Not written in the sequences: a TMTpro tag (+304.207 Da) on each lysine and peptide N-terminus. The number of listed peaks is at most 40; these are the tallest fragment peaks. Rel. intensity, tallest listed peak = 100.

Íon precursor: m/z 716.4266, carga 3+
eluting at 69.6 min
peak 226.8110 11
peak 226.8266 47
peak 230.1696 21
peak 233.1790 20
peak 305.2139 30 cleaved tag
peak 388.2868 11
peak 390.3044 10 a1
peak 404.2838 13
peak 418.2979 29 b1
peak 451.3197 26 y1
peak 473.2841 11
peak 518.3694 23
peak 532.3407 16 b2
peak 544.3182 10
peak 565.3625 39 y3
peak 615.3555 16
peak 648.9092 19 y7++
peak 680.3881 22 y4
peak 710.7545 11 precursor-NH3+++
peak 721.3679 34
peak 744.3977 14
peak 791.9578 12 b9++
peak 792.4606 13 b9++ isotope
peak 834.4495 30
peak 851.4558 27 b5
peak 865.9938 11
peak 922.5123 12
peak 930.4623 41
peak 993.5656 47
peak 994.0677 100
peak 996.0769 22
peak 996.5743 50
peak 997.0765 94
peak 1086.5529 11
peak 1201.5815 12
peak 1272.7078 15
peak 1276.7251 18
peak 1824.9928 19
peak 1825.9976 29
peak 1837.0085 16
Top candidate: LNFGDAIKDGGK
Probability correct: 0.60
Next best: INFGDAIKDGGK - 0.35
Observed mass: 2146.258 Da
Likely co-fragmented peptide: DTTTIIDGVGEEAAIQGR/3 at m/z 717.38, with y4 473.2841, y5 544.3182, y6 615.3555, y7 744.3977, y9 930.4623, y11 1086.5529, y12 1201.5815

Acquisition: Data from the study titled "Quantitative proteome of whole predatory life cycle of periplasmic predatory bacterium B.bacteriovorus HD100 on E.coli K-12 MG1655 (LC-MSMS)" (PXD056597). Species sampled: Bdellovibrio bacteriovorus HD100. Conditions of this sample: strain: HD100 and K-12 MG1655; material: cell pellet; genotype: wild type; medium: Ca/HEPES buffer. Peptides were generated by digestion with trypsin. Note that the instrument was Orbitrap Fusion Lumos.